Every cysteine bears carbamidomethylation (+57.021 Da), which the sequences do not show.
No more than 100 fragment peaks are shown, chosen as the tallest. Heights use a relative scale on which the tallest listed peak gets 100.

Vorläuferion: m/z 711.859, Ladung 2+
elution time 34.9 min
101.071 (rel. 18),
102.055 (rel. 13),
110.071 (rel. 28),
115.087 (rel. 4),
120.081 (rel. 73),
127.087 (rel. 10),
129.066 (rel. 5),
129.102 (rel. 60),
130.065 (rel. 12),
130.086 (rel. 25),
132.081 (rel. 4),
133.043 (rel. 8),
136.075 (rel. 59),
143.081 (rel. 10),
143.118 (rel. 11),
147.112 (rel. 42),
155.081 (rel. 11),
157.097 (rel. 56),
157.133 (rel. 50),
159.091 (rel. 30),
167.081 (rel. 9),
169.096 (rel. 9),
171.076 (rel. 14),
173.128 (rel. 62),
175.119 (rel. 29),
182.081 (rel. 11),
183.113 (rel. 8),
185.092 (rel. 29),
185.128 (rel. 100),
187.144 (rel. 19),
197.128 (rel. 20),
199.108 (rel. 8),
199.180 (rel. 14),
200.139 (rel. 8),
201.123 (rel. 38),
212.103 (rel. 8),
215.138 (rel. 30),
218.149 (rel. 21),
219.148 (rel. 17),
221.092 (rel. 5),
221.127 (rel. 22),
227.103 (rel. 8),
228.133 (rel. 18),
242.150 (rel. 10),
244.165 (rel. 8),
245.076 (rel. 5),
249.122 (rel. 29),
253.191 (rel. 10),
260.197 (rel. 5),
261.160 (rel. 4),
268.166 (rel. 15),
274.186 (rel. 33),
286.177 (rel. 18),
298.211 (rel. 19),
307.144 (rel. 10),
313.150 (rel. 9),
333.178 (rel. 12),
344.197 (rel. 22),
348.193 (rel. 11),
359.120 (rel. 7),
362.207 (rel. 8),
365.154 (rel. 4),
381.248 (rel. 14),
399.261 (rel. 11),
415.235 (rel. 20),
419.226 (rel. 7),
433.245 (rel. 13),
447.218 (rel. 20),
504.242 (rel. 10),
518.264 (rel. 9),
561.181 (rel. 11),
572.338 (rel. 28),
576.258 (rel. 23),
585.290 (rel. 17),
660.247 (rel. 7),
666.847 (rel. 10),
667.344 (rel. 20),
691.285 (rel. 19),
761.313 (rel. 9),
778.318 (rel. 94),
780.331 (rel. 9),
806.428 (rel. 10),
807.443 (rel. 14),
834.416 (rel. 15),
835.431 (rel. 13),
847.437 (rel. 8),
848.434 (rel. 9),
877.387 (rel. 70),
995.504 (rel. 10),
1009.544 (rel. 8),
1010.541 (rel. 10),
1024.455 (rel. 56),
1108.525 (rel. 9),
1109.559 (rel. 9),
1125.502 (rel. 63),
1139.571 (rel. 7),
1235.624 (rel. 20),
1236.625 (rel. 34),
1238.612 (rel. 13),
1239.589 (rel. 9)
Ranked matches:
1) LAITFVSDENDAK 99%
Modified residues: none; Calculated mass: 1421.7038 Da; Backbone bonds with an ion: 11 of 12
Ion assignments: 185.128 (b2); 778.318 (y7); 120.081 (imm(F)); 877.387 (y8); 1125.502 (y10); 129.102 (y1-H2O); 1024.455 (y9); 157.133 (a2); 147.112 (y1); 201.123 (y2-NH3); 130.086 (y1-NH3); 576.258 (y5); 344.197 (int. ITF-H2O); 218.149 (y2); 447.218 (y4); 298.211 (b3); 691.285 (y6); 286.177 (int. AIT); 268.166 (int. AIT-H2O); 381.248 (b4-H2O); 433.245 (int. AITF); 102.055 (imm(E)); 333.178 (y3); 348.193 (int. TFV); 399.261 (b4); 200.139 (y2-H2O); 362.207 (int. ITF); 359.120 (int. DEN)

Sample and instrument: Derived from Homo sapiens. Sample details: run type: fraction series; strain: MHCC97H; material: cells; health: hepatocellular carcinoma; method: Q Exactive, data-dependent LC-MS/MS. Fragmentation | HCD.